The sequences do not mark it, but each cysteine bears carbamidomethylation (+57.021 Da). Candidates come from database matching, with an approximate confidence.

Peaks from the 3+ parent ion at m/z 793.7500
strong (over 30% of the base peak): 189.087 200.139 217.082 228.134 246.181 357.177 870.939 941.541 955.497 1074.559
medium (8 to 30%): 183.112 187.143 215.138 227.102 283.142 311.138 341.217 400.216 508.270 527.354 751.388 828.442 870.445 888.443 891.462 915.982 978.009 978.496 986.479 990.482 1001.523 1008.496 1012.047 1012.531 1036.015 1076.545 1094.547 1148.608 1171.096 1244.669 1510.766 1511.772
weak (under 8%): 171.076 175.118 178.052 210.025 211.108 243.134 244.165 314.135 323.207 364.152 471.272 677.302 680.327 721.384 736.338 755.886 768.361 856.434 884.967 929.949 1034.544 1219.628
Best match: NLELGLTQGSFAFIHKDFDVK (very high)
Formula: C110H167N27O32
Precursor mass error: +0.5 ppm
Cleavages seen: 12 of 20
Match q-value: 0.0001
Protein match: Protein Z-dependent protease inhibitor (SERPINA10, Q9UK55)
Position in protein: 155-175
Protein's organism: Homo sapiens
Measured neutral mass: 2378.228 Da
Order not fixed by the main ion series: N1-L2, G5-L6, T7-Q8, G9-F11, K16-D17, F18-D19, V20-K21
Fragment assignments:
- 200.139: a2
- 211.108: b2-NH3
- 228.134: b2
- 246.181: y2
- 357.177: b3
- 400.216: GLTQ internal
- 508.270: y4
- 751.388: y6
- 755.886: y13²⁺
- 870.445: y15²⁺
- 870.939: y15²⁺ isotope
- 888.443: y7
- 955.497: y17²⁺
- 1001.523: y8
- 1012.047: y18²⁺
- 1076.545: y19²⁺
- 1148.608: y9
- 1219.628: y10
- 1510.766: y13
- 1511.772: y13 isotope

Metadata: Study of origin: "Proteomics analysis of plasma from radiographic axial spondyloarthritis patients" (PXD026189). The origin of the sample is Homo sapiens. Sample details: material: depleted plasma; treatment: adalimumab; clinical group: axial spondyloarthritis, non-responder. Digestion: trypsin. Measured on Q Exactive HF.